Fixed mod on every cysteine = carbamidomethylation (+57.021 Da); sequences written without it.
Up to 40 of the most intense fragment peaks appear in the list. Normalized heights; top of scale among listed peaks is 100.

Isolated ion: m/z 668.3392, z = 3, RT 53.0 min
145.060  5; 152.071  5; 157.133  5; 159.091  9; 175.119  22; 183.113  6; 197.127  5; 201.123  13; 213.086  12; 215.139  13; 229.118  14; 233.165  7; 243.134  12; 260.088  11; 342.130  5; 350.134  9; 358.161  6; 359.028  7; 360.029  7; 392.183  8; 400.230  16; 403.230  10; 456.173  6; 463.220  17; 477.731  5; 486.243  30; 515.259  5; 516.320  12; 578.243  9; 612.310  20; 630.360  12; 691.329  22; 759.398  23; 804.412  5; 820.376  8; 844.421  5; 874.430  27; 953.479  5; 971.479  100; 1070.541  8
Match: IDYALDIEVPDENIIDR, probability 99%
Precursor mass error: +3.1 ppm; Explained intensity: 76%; Bond coverage: 13 of 16; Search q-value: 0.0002; Protein: Adenylate kinase (adk, B0MGV8); Protein positions: 107-123; Protein's organism: Anaerostipes caccae; Precursor neutral mass: 2001.996 Da
Peak assignments:
175.12,y1
197.13,internal VP
201.12,a2
213.09,internal PD
215.14,internal IE-CO
229.12,b2
243.13,internal IE
342.13,internal PDE
350.13,internal DYA
358.16,internal DIE
392.18,b3
403.23,y3
456.17,internal PDEN
463.22,b4
477.73,y8-NH3++
486.24,y8++
516.32,y4
630.36,y5
691.33,b6
759.40,y6
804.41,b7
874.43,y7
953.48,y8-H2O
971.48,y8
1070.54,y9

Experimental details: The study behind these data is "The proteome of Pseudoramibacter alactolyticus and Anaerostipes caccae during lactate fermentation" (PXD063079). Species in the dataset: Anaerostipes caccae and Pseudoramibacter alactolyticus. Sample conditions: material: cells; time: mid-exponential phase. Proteolysis was carried out with trypsin. MS2 spectra: HCD, acquired on Q Exactive.